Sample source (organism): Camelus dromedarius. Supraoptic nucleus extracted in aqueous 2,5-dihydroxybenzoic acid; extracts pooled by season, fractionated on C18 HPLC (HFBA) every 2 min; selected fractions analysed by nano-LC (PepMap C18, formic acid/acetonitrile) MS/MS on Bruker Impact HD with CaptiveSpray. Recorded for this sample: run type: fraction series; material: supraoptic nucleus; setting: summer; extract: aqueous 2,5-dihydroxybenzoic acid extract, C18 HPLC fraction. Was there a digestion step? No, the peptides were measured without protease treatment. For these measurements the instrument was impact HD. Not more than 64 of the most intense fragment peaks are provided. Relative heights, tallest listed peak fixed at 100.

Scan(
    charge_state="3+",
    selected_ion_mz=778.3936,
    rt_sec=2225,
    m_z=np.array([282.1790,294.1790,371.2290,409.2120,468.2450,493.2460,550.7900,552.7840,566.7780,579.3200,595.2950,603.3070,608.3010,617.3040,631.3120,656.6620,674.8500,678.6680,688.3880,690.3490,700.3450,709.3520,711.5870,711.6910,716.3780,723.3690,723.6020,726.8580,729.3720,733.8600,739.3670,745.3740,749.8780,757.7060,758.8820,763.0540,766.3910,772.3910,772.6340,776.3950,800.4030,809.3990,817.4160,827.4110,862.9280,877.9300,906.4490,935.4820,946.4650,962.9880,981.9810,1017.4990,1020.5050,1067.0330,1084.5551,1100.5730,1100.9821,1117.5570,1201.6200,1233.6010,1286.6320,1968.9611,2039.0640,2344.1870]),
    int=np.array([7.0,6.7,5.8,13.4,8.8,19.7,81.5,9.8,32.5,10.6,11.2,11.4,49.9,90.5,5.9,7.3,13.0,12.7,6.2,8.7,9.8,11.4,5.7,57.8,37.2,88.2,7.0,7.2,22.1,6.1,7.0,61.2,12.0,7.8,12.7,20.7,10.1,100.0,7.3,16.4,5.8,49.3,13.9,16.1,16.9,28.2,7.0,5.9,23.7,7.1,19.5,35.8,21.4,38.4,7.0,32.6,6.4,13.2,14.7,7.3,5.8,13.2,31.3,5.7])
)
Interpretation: VTVAAHHPGDFTPSVHASLDKF
ID confidence: 99%
Other candidates: nothing close
Mods: none | Chemical formula: C106H157N29O31 | Matched intensity: 82% | Bond coverage: 18 of 21 | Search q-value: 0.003 | Observed mass: 2332.159 Da
Peak annotations:
| m/z | ion |
|---|---|
| 294.1790 | y2 |
| 409.2120 | y3 |
| 817.4160 | y7 |
| 1100.5730 | y10 |
| 550.7900 | y10 2+ |
| 1201.6200 | y11 |
| 674.8500 | y12 2+ |
| 809.3990 | y15 2+ |
| 877.9300 | y16 2+ |
| 946.4650 | y17 2+ |
| 981.9810 | y18 2+ |
| 1017.4990 | y19 2+ |
| 678.6680 | y19 3+ |
| 1067.0330 | y20 2+ |
| 711.6910 | y20 3+ |
| 1117.5570 | y21 2+ |
| 745.3740 | y21 3+ |
| 371.2290 | b4 |
| 579.3200 | b6 |
| 716.3780 | b7 |
| 493.2460 | b10 2+ |
| 566.7780 | b11 2+ |
| 1233.6010 | b12 |
| 617.3040 | b12 2+ |
| 709.3520 | b14 2+ |
| 758.8820 | b15 2+ |
| 827.4110 | b16 2+ |
| 862.9280 | b17 2+ |
| 906.4490 | b18 2+ |
| 962.9880 | b19 2+ |
| 1020.5050 | b20 2+ |
| 1084.5551 | b21 2+ |
| 800.4030 | y7-NH3 |
| 723.3690 | y13-H2O 2+ |
| 282.1790 | b3-H2O |
| 608.3010 | b12-H2O 2+ |
| 700.3450 | b14-H2O 2+ |
| 749.8780 | b15-H2O 2+ |
| 688.3880 | a7 |
| 772.3910 | precursor-H2O 3+ |